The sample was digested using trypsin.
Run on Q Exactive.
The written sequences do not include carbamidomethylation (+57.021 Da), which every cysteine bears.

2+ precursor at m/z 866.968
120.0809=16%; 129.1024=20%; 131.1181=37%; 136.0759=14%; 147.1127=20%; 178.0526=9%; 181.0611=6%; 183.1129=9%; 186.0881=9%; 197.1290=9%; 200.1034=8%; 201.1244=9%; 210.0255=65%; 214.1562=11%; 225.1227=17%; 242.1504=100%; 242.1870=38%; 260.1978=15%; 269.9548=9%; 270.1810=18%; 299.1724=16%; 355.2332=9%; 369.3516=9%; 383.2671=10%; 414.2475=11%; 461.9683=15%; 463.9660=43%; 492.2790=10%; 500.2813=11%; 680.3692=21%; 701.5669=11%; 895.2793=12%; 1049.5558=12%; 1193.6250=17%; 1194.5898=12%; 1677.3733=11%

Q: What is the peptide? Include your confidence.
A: IQLGQGSAAQVTSTMLK
Certainty: 0.99
Other possibilities: none close

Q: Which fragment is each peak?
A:
ion	m/z
b2	242.1504
y2-H2O	242.1870
y6	680.3692
y1	147.1127
y1-H2O	129.1024
b2-NH3	225.1227
y12	1193.6250
QLG internal	299.1724
y2	260.1978
y10	1049.5558
a2	214.1562
y4	492.2790
b3	355.2332

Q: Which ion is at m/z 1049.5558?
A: m/z 1049.5558 is identified as y10, representing the last 10 residues (AAQVTSTMLK), charge 1+.

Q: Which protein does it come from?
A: Mitochondrial dicarboxylate/tricarboxylate transporter DTC (LOC100789017, A0A368UI56), residues 45 to 61; the same sequence is also encoded elsewhere (other genes: 2).

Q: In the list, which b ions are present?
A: b2 and b3.

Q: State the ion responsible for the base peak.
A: m/z 242.1504 is due to b2, that is, the first 2 residues (IQ), charge 1+.